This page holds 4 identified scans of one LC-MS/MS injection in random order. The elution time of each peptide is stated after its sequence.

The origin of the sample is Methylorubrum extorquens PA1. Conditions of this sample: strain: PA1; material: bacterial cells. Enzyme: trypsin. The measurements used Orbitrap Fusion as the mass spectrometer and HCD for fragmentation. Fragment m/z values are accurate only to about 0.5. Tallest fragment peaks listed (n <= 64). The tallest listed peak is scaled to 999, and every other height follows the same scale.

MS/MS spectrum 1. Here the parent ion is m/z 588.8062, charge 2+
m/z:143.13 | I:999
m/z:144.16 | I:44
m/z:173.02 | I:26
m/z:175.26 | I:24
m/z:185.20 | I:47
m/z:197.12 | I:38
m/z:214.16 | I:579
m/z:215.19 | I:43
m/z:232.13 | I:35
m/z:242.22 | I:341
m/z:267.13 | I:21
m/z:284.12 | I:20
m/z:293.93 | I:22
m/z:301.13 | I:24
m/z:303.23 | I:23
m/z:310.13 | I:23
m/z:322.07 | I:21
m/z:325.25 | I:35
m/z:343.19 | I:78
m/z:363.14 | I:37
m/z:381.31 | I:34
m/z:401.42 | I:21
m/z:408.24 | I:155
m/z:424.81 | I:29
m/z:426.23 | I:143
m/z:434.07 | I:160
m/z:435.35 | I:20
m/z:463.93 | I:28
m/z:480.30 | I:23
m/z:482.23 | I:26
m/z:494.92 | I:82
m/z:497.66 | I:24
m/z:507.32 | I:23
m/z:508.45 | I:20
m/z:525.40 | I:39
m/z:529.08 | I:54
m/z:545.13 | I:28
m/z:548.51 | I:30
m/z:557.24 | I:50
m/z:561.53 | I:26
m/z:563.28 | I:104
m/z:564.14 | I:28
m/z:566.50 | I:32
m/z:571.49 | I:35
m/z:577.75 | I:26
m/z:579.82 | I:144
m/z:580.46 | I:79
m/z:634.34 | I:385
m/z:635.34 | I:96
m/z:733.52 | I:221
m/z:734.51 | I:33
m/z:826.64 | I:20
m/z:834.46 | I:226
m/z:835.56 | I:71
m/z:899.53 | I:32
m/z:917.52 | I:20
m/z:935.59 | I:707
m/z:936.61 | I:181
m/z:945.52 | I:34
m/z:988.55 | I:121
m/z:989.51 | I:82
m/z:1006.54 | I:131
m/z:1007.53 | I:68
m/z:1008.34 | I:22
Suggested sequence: [+57.0215]-IATTVAEAMGR (confidence 0.85)
What each peak is: 143.13 [a1+], 175.26 [y1+], 214.16 [a2+], 232.13 [y2+], 242.22 [b2+], 325.25 [b3-H2O+], 343.19 [b3+], 363.14 [y3+], 426.23 [b4-H2O+], 434.07 [y4+], 494.92 [y10-H2O++], 525.40 [b5-H2O+], 563.28 [y5+], 564.14 [y5+ isotope], 579.82 [precursor-H2O++], 634.34 [y6+], 635.34 [y6+ isotope], 733.52 [y7+], 734.51 [y7+ isotope], 834.46 [y8+], 835.56 [y8+ isotope], 935.59 [y9+], 936.61 [y9+ isotope], 945.52 [b9+], 988.55 [y10-H2O+], 1006.54 [y10+], 1007.53 [y10+ isotope]
Elution time: 48.0 minutes

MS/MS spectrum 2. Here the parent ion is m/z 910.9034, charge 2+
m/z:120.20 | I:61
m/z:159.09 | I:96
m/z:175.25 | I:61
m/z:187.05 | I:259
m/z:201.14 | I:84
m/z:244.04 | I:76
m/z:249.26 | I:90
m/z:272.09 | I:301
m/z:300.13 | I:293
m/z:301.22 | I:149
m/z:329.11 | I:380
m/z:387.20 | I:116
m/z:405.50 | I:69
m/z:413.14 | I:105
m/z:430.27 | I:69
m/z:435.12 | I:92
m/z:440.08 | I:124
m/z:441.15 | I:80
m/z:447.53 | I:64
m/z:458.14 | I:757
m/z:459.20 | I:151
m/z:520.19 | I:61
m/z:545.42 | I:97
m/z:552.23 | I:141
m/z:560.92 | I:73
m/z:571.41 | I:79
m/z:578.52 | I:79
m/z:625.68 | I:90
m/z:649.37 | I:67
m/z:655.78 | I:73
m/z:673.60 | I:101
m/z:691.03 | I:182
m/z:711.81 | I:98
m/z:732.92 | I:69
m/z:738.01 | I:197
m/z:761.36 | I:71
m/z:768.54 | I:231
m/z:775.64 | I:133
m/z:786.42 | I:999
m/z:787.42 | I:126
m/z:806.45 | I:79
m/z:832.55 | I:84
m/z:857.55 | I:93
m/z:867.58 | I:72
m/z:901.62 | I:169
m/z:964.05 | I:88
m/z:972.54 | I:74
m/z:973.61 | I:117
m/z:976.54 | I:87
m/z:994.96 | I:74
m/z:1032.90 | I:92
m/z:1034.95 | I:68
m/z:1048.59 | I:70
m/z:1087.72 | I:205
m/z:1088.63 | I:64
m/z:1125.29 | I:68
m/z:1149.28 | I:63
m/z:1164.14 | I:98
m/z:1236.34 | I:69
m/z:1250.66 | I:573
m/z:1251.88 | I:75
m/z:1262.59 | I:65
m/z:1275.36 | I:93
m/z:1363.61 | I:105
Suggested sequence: [+43.0058]-DIGEIYDADPHFEEK (confidence 0.85)
What each peak is: 120.20 [imm F], 159.09 [b1+], 244.04 [a2+], 272.09 [b2+], 329.11 [b3+], 387.20 [y3-H2O+], 430.27 [a4+], 440.08 [b4-H2O+], 458.14 [b4+], 459.20 [b4+ isotope], 552.23 [y4+], 571.41 [b5+], 625.68 [y10++], 738.01 [y12-H2O++], 775.64 [y13++], 786.42 [y6+], 787.42 [y6+ isotope], 972.54 [y8+], 1250.66 [y10+], 1363.61 [y11+]
Elution time: 71.7 minutes

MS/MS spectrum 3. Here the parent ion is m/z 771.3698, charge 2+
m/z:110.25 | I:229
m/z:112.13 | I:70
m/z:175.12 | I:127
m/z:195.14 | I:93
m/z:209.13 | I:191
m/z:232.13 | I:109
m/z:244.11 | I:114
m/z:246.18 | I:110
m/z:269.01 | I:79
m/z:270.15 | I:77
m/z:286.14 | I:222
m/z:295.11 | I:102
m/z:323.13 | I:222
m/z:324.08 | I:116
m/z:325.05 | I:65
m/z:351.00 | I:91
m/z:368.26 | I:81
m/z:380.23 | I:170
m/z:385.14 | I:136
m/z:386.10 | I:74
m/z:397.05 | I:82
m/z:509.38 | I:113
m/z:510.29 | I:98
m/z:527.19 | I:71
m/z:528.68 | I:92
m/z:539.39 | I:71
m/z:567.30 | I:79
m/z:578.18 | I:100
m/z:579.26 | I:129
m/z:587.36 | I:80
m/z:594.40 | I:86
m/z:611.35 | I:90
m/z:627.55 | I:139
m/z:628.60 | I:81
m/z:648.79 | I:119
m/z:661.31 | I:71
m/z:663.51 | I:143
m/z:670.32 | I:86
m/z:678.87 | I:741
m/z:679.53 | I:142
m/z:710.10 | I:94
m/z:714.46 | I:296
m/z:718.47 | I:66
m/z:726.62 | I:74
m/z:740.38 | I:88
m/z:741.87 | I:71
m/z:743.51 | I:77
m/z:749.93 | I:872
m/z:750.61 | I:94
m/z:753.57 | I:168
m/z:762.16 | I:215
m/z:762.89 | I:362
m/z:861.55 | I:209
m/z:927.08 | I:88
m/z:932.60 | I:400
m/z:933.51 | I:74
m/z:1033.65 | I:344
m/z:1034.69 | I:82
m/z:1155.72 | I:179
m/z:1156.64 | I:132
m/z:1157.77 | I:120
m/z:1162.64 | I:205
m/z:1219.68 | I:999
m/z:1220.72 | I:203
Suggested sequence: [+43.0058]-AAHGETATNTEALGR (confidence 0.85)
What each peak is: 110.25 [imm H], 175.12 [y1+], 232.13 [y2+], 323.13 [b3+], 380.23 [b4+], 509.38 [b5+], 678.87 [y13++], 714.46 [y14++], 743.51 [y7-NH3+], 861.55 [y8+], 932.60 [y9+], 933.51 [y9+ isotope], 1033.65 [y10+], 1034.69 [y10+ isotope], 1162.64 [y11+], 1219.68 [y12+], 1220.72 [y12+ isotope]
Elution time: 27.8 minutes

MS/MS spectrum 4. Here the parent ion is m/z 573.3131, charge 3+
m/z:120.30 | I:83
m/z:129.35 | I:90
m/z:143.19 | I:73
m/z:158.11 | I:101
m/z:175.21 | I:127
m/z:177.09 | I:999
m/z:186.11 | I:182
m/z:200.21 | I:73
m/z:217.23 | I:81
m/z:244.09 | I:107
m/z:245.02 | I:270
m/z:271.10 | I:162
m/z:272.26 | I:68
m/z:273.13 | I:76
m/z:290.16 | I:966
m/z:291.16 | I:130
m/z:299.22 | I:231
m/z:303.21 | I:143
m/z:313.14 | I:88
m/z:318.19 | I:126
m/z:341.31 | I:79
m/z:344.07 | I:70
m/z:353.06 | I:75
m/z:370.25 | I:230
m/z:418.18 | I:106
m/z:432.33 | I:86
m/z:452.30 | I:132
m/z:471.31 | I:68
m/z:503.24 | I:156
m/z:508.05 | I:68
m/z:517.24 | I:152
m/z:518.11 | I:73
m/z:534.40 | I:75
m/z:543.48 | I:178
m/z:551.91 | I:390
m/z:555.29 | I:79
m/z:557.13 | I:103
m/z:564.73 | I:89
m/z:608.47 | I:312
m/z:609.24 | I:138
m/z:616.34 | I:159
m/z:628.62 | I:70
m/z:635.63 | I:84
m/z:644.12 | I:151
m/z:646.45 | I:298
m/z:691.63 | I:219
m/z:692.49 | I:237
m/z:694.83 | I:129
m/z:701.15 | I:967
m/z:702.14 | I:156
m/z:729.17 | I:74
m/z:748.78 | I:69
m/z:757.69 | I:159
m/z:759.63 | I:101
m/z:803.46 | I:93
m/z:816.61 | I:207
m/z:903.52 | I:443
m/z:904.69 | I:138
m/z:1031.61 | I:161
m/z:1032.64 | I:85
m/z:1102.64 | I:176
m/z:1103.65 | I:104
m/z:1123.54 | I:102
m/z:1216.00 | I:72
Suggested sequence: [+57.0215]-FINALAQSGIEVDRK (confidence 0.85)
What each peak is: 177.09 [a1+], 273.13 [y7+++], 290.16 [a2+], 303.21 [y2+], 318.19 [b2+], 418.18 [y3+], 432.33 [b3+], 471.31 [b9-H2O++], 503.24 [b4+], 517.24 [y4+], 551.91 [y10++], 608.47 [y11++], 616.34 [b5+], 644.12 [y12++], 646.45 [y5+], 701.15 [y13++], 757.69 [y14++], 816.61 [y7+], 903.52 [y8+], 904.69 [y8+ isotope], 1031.61 [y9+], 1032.64 [y9+ isotope], 1102.64 [y10+], 1103.65 [y10+ isotope]
Elution time: 66.0 minutes